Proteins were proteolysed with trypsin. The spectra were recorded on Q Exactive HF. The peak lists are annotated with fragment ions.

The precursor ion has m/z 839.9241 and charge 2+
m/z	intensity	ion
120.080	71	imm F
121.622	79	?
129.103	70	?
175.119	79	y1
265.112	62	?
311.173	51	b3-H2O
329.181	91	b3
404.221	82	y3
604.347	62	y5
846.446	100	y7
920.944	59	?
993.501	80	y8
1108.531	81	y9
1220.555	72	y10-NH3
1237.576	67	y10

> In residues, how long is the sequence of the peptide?
Residues: 14.

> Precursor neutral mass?
1677.834 Da, which is the difference m/z − 1.00728 multiplied by 2.

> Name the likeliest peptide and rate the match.
LTNLEDFQNTVTQR
Estimated probability: 0.99

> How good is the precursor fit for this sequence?
The m/z should be 839.9234 in theory, so the error is +0.9 ppm.

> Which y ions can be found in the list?
y1, y3, y5, y7, y8, y9 and y10.

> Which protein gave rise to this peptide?
Uncharacterized protein (ASPBRDRAFT_51720, A0A1L9UWX1), residues 200 to 213.

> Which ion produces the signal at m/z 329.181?
m/z 329.181 is identified as b3, representing the first 3 residues (LTN), charge 1+.